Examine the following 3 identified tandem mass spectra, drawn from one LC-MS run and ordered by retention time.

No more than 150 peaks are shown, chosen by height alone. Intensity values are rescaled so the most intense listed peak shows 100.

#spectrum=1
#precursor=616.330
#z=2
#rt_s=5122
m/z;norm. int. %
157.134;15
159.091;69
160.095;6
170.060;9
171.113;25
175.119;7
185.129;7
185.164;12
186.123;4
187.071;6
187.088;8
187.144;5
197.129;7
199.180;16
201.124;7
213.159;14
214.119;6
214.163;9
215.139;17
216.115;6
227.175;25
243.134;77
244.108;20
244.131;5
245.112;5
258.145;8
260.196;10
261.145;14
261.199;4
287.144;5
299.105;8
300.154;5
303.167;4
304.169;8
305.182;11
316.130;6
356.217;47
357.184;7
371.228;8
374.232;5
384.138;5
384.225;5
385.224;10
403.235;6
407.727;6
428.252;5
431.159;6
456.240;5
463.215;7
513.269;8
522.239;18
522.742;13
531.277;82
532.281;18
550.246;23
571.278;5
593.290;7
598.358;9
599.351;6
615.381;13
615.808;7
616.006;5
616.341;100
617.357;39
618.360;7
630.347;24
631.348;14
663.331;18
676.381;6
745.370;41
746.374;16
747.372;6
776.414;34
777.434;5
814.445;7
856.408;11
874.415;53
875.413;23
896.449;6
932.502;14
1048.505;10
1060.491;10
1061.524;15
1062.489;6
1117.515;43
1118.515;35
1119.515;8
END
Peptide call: GIEGVLISGGSDK
Posterior probability: 99%
Other candidates: none in contention
Elemental formula: C52H90N14O20 | Explained intensity: 17% | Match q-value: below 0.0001 | Taxon: Aquifex aeolicus
Annotated peaks:
* 171.113 = b2+
* 244.131 = y2-H2O+
* 258.145 = ISG internal
* 300.154 = b3+
* 371.228 = LISG internal
* 428.252 = a5+
* 456.240 = b5+
* 463.215 = y5+
* 531.277 = y11++
* 550.246 = y6+
* 663.331 = y7+
* 776.414 = y8+
* 932.502 = y10+

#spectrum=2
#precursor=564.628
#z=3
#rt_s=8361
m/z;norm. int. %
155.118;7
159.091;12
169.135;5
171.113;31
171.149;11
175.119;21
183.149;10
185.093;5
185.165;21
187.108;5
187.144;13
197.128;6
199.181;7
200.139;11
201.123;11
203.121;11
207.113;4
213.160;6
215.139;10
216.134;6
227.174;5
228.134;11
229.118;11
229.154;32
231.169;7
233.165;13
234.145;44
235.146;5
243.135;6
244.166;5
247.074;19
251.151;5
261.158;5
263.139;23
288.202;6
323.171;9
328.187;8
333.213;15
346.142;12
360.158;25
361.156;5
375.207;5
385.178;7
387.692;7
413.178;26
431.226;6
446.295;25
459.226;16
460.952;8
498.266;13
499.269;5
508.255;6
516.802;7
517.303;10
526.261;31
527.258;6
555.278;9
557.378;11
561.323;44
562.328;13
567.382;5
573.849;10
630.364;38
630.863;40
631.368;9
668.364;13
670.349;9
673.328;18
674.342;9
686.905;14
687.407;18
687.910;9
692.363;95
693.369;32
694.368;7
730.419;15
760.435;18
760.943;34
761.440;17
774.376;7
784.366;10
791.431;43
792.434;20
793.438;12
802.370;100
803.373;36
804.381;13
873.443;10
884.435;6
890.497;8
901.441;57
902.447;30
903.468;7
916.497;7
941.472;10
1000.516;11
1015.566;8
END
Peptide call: SSTHIFEVVMDLVSK
Posterior probability: 99%
Other candidates: none in contention
Elemental formula: C75H122N18O24S | Explained intensity: 59% | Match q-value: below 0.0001 | Taxon: Aquifex aeolicus
Annotated peaks:
* 185.165 = LV-CO internal
* 187.108 = VS internal
* 201.123 = EV-CO internal
* 213.160 = LV internal
* 215.139 = y4-NH3++
* 216.134 = y2-H2O+
* 229.118 = EV internal
* 233.165 = IF-CO internal
* 234.145 = y2+
* 235.146 = y2+ isotope
* 247.074 = MD internal
* 251.151 = HI internal
* 261.158 = IF internal
* 328.187 = EVV internal
* 333.213 = y3+
* 346.142 = VMD internal
* 360.158 = MDL internal
* 413.178 = b4+
* 446.295 = y4+
* 459.226 = EVVM internal
* 498.266 = a5+
* 499.269 = THIF internal
* 508.255 = b5-H2O+
* 526.261 = b5+
* 527.258 = HIFE internal
* 561.323 = y5+
* 562.328 = y5+ isotope
* 673.328 = b6+
* 692.363 = y6+
* 693.369 = y6+ isotope
* 694.368 = y6+ 2nd isotope
* 774.376 = a7+
* 784.366 = b7-H2O+
* 791.431 = y7+
* 792.434 = y7+ isotope
* 793.438 = y7+ 2nd isotope
* 802.370 = b7+
* 803.373 = b7+ isotope
* 804.381 = b7+ 2nd isotope
* 873.443 = a8+
* 890.497 = y8+
* 901.441 = b8+
* 902.447 = b8+ isotope
* 1000.516 = b9+

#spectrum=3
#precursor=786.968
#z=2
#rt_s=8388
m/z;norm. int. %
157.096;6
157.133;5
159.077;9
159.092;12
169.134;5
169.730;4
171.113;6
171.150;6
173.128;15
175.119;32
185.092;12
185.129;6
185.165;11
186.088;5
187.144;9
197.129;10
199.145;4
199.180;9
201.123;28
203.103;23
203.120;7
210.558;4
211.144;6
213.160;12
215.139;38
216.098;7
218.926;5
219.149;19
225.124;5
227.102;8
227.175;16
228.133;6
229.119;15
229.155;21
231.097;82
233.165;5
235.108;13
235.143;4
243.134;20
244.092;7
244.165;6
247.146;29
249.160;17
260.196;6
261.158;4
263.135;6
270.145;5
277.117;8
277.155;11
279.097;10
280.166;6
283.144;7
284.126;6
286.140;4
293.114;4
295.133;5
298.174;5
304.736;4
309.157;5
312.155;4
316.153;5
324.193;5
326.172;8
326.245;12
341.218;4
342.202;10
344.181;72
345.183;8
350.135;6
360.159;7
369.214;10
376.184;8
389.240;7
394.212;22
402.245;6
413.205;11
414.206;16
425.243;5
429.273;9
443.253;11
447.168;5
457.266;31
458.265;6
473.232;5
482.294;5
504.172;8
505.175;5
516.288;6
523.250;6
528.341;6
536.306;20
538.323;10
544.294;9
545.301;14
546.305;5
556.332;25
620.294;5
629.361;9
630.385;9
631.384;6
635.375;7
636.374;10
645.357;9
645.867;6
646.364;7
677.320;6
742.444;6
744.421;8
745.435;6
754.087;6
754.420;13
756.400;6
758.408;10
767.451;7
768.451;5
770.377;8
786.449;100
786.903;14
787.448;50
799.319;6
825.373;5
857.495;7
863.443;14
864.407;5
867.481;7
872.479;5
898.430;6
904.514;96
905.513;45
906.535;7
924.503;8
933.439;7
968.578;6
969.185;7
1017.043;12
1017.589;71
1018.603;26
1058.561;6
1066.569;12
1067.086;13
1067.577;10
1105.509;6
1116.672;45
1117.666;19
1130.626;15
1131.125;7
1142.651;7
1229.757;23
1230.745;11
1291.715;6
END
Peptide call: TEILVLPTAVFLEK
Posterior probability: 99%
Other candidates: none in contention
Elemental formula: C75H125N15O21 | Explained intensity: 34% | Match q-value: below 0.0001 | Taxon: Aquifex aeolicus
Annotated peaks:
* 203.103 = a2+
* 231.097 = b2+
* 270.145 = PTA internal
* 326.172 = b3-H2O+
* 326.245 = ILV internal
* 344.181 = b3+
* 345.183 = b3+ isotope
* 369.214 = PTAV internal
* 389.240 = y3+
* 429.273 = a4+
* 457.266 = b4+
* 528.341 = a5+
* 536.306 = y4+
* 538.323 = b5-H2O+
* 556.332 = b5+
* 629.361 = PTAVFL internal
* 635.375 = y5+
* 904.514 = y8+
* 905.513 = y8+ isotope
* 1017.589 = y9+
* 1116.672 = y10+
* 1117.666 = y10+ isotope
* 1229.757 = y11+

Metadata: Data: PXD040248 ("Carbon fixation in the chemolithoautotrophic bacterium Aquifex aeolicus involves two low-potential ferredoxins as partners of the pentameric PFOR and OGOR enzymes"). The analysed material came from Aquifex aeolicus. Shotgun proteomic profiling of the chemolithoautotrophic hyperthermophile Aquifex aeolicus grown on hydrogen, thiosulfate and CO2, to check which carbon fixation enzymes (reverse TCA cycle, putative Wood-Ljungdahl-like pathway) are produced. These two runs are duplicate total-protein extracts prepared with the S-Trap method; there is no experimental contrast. Sample conditions: strain: VF5; material: cells; medium: SME mineral medium with thiosulfate under H2/CO2; time: late exponential phase; extract: total protein extract (5% SDS), S-Trap digestion. Proteins were digested with trypsin. Instrument = Q Exactive; fragmentation = HCD.